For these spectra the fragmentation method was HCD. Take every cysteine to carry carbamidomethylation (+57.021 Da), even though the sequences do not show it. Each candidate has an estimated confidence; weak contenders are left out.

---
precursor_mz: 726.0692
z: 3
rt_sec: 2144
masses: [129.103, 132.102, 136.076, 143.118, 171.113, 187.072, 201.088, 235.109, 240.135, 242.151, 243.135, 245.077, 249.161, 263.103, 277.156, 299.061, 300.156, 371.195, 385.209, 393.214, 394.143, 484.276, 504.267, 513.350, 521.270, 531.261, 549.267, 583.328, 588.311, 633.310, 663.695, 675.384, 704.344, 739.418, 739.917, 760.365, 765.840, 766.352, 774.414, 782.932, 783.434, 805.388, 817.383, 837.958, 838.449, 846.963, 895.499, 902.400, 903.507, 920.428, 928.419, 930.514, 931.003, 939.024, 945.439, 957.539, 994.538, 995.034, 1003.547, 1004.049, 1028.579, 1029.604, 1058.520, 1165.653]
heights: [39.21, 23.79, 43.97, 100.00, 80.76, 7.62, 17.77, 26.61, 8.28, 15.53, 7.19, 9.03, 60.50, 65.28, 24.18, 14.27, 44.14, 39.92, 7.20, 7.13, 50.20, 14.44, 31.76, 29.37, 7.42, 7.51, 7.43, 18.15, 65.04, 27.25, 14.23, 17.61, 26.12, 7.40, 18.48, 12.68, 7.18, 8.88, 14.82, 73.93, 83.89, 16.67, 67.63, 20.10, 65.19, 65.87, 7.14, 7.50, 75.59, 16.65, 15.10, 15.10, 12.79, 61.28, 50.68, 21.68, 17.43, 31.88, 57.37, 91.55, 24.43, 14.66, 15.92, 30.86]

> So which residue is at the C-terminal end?
Lysine, written K.

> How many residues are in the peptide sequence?
Peptide length = 20 residues.

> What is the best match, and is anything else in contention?
* AVEALQSQALHATSQQPLRK - 0.99

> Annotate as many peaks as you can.
513.350 y4 | 957.539 y8 | 1028.579 y9 | 1165.653 y10 | 583.328 y10^2 | 675.384 y12^2 | 739.418 y13^2 | 782.932 y14^2 | 846.963 y15^2 | 903.507 y16^2 | 939.024 y17^2 | 1003.547 y18^2 | 171.113 b2 | 300.156 b3 | 371.195 b4 | 484.276 b5 | 129.103 y1-H2O | 774.414 y14-NH3^2 | 837.958 y15-H2O^2 | 838.449 y15-NH3^2 | 930.514 y17-NH3^2 | 995.034 y18-NH3^2 | 143.118 a2 | 201.088 int EA | 242.151 int LQ | 783.434 y14^2 iso1 | 1004.049 y18^2 iso1

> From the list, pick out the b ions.
b2, b3, b4 and b5.